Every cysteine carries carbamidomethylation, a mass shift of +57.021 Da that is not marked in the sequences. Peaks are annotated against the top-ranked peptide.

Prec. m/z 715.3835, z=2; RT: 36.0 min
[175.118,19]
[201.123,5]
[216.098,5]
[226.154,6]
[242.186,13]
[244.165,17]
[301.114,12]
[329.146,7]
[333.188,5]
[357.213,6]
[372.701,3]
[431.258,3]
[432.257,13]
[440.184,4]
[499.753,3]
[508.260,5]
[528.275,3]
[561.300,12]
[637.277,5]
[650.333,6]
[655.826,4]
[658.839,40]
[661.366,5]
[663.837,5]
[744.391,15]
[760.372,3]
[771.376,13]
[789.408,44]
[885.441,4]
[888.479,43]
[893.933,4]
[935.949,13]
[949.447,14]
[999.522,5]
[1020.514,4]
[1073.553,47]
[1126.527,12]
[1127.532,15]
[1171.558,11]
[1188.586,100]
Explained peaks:
175.118 → y1
242.186 → b2
301.114 → int(DGQ)
333.188 → y3
357.213 → b3
432.257 → y4
499.753 → b9(2+)
528.275 → y10-H2O(2+)
561.300 → y5
650.333 → y12-NH3(2+)
658.839 → y12(2+)
789.408 → y7
888.479 → y8
999.522 → y9-NH3
1073.553 → y10
1171.558 → y11-NH3
1188.586 → y11
Proposed sequence: IKDGQVEVEVASR [0.99]
Molecular formula: C60H104N18O22
Explained intensity: 69%
Bond coverage: 9 of 12
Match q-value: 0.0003
Protein: Uncharacterized protein (LOC106570873, A0ABM3CXL7)
Location: 338-350
Residues whose order the peaks leave open: G4-Q5, E7-V8, A11-S12

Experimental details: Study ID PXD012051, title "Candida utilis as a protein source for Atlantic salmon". The sample is from Salmo salar. Recorded for this sample: material: blood plasma. Proteolytic enzyme: trypsin. Analysis was carried out on Q Exactive.